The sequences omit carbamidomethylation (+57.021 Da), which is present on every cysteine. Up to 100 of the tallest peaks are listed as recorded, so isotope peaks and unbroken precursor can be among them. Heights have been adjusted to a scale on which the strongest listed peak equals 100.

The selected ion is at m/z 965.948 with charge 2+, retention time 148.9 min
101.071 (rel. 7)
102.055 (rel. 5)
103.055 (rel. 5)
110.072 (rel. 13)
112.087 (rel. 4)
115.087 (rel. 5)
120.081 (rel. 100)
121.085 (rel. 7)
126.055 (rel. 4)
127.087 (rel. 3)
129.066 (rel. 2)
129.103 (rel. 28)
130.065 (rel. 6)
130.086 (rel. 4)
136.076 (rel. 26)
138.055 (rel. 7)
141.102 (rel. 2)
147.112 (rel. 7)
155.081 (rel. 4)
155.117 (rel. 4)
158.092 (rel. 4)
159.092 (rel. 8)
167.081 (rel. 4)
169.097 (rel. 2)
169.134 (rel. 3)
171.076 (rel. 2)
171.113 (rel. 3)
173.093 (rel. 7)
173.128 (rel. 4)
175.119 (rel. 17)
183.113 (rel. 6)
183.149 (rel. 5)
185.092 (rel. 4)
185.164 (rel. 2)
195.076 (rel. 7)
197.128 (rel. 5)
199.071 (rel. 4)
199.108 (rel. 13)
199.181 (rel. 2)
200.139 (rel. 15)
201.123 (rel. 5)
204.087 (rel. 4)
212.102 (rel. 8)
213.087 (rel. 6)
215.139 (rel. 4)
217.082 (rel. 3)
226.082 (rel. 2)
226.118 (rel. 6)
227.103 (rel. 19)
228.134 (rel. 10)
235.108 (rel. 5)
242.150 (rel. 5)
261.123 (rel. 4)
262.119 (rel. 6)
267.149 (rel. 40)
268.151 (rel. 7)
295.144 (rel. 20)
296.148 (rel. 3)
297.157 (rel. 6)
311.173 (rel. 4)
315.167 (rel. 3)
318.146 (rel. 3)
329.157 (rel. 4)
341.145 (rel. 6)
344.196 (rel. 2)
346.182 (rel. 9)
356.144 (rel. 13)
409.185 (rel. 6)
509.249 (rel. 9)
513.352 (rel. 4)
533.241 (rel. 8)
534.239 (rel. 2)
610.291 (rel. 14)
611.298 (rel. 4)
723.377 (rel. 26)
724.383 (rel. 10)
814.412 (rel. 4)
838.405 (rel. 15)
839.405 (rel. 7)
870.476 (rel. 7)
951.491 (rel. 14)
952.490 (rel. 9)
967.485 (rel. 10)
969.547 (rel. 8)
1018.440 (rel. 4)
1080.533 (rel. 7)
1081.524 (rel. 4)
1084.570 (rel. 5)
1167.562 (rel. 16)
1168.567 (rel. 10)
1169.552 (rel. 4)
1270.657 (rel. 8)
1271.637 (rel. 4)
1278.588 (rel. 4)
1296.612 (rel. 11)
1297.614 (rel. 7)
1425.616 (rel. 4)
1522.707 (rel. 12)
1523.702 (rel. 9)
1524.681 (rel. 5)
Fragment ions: 120.081 -> Imm-F; 267.149 -> a2; 723.377 -> y6; 136.076 -> Imm-Y; 295.144 -> b2; 227.103 -> internal-PE; 175.119 -> y1; 1167.562 -> y10; 838.405 -> y7; 951.491 -> y8; 610.291 -> y5; 199.108 -> internal-PE-CO; 356.144 -> internal-PEE; 1522.707 -> y13; 1296.612 -> y11; 1168.567 -> y10 M+1; 724.383 -> y6 M+1; 509.249 -> y4; 952.490 -> y8 M+1; 1523.702 -> y13 M+1; 346.182 -> y3; 212.102 -> internal-NP; 839.405 -> y7 M+1; 121.085 -> Imm-F M+1; 1080.533 -> y9; 1297.614 -> y11 M+1; 268.151 -> a2 M+1; 409.185 -> b3; 262.119 -> internal-FN; 341.145 -> internal-NPE; 102.055 -> Imm-E; 197.128 -> internal-LT-H2O; 215.139 -> internal-LT; 1278.588 -> y11-H2O; 611.298 -> y5 M+1; 158.092 -> y1-NH3; 199.071 -> internal-ES-H2O; 112.087 -> Imm-R-NH3; 329.157 -> y3-NH3; 296.148 -> b2 M+1; 217.082 -> internal-ES
Peptide call: FFNPEESELDLTYGNR
Assignment confidence: almost certain, 99%
Elemental formula: C86H123N21O30; Monoisotopic mass: 1929.8745 Da; Share of listed intensity explained: 62%; Bond coverage: 12 of 15; From protein: Glucose-6-phosphate 1-dehydrogenase (G6PD, P11413); Taxon: Homo sapiens; Observed mass: 1929.881 Da; Residues whose order the peaks leave open: P4-E5, G14-N15
Likely also present: NISFTVWDVGGQDKIRP/2 at m/z 966.50, with 228.134 -> b2; 315.167 -> b3; 513.352 -> y4; 870.476 -> y8; 969.547 -> y9; 1084.570 -> y10; 1270.657 -> y11

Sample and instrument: The sample comes from Homo sapiens. The study maps proteome changes in primary human peripheral blood mononuclear cells after inflammatory stimulation and after additional treatment with the anti-inflammatory drug dexamethasone. This dataset holds only the cytoplasmic protein fractions of stimulated, dexamethasone-treated cells from three donors, each measured in several runs. Sample details: material: peripheral blood mononuclear cells; treatment: inflammatory stimulation plus dexamethasone; extract: cytoplasmic proteins. The fragmentation method was HCD.